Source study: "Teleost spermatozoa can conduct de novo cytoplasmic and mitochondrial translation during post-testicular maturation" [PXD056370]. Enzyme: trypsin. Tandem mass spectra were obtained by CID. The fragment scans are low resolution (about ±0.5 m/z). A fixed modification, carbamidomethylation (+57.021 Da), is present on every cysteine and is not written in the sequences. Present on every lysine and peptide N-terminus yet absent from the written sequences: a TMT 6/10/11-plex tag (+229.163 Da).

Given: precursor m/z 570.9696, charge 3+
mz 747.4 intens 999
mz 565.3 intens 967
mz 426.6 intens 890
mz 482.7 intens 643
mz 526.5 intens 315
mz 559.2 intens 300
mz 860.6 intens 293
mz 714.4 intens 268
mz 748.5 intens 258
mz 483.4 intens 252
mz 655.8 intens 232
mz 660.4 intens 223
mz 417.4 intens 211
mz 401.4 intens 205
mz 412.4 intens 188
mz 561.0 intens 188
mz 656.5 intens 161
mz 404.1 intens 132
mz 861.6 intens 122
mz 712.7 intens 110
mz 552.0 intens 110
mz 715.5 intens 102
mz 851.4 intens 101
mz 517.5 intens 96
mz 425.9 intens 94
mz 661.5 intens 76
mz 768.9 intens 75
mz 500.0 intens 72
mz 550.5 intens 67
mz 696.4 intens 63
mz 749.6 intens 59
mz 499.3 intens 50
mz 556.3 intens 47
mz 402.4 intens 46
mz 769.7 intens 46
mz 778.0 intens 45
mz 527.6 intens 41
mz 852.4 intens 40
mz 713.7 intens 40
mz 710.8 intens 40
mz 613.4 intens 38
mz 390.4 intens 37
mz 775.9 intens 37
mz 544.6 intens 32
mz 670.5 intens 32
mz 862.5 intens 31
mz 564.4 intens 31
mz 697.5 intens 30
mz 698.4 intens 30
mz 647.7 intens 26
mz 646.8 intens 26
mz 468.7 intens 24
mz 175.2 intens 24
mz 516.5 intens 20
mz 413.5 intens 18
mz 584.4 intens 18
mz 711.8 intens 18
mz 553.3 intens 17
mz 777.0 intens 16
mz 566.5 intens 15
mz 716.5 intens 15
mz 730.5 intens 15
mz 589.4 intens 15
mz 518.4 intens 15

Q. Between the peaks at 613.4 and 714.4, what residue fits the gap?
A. That is a gap of 101.0, so it matches threonine (T) (residue mass 101.0).

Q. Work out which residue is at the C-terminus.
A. Arginine, i.e. R.

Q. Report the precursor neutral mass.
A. First m/z − 1.00728, then × 3: 1709.887 Da.

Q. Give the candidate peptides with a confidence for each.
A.
1) YGYTHLSSGDLLR 99%

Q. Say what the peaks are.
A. 175.2 y1; 401.4 y3; 402.4 y3 iso1; 426.6 b5++; 482.7 b6++; 517.5 b7-H2O++; 526.5 b7++; 556.3 y5-NH3; 561.0 b8-H2O++; 565.3 precursor-H2O+++; 613.4 b3; 655.8 b10++; 660.4 y6; 661.5 y6 iso1; 696.4 b4-H2O; 697.5 b4-H2O iso1; 712.7 b11++; 714.4 b4; 715.5 b4 iso1; 747.4 y7; 748.5 y7 iso1; 768.9 b12++; 851.4 b5; 852.4 b5 iso1; 860.6 y8; 861.6 y8 iso1

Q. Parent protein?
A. Adenylate kinase isoenzyme 1 (AK1, A0A671VBF9), residues 48 to 60.

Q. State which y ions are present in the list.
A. y1, y3, y6, y7 and y8.

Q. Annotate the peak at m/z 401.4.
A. The peak at m/z 401.4 is y3: the last 3 residues (LLR), charge 1+.

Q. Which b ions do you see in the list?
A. b3, b4, b5, b6, b7, b10, b11 and b12.